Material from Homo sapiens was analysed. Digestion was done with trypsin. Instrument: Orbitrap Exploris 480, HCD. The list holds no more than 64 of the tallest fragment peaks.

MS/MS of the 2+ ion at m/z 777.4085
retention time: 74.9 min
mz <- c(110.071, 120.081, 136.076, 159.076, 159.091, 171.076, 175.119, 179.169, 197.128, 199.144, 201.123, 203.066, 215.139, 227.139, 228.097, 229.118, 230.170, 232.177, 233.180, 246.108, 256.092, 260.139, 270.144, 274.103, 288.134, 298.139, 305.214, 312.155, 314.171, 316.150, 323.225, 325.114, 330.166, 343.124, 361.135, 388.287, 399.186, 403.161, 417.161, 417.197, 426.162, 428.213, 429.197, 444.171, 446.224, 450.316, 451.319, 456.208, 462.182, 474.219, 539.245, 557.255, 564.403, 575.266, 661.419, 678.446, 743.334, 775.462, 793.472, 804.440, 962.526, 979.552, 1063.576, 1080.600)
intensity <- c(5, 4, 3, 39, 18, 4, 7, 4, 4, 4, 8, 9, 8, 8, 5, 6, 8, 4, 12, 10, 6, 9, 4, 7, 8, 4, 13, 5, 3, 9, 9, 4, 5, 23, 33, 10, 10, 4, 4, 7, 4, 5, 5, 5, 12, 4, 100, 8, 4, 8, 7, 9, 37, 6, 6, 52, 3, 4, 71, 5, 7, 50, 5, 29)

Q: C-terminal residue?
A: K, that is, lysine.

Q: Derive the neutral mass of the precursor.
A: A neutral mass of 1552.802 Da follows from (m/z − 1.00728) × 2.

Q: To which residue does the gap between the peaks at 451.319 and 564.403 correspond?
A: Spacing 113.084 -> leucine or isoleucine (L/I), residue mass 113.084.

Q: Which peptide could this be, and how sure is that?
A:
  SASDLTWDNLK[TMTpro], probability 99%

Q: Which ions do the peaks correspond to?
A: 451.319 -> y1 | 564.403 -> y2 | 678.446 -> y3 | 793.472 -> y4 | 979.552 -> y5 | 1080.600 -> y6 | 159.076 -> b2 | 246.108 -> b3 | 361.135 -> b4 | 474.219 -> b5 | 575.266 -> b6 | 661.419 -> y3-NH3 | 775.462 -> y4-H2O | 962.526 -> y5-NH3 | 1063.576 -> y6-NH3 | 228.097 -> b3-H2O | 343.124 -> b4-H2O | 456.208 -> b5-H2O | 557.255 -> b6-H2O | 743.334 -> b7-H2O | 446.224 -> a5 | 197.128 -> int(LT-H2O) | 201.123 -> int(DL-CO) | 203.066 -> int(SD) | 215.139 -> int(LT) | 229.118 -> int(DL) | 256.092 -> int(ASD-H2O) | 260.139 -> int(TW-CO) | 274.103 -> int(ASD) | 288.134 -> int(TW) | 298.139 -> int(SDL-H2O) | 312.155 -> int(DLT-H2O) | 316.150 -> int(SDL) | 330.166 -> int(DLT) | 403.161 -> int(TWD) | 417.197 -> int(SDLT) | 159.091 -> W immonium | 305.214 -> tag ion

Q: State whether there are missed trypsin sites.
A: The peptide contains none.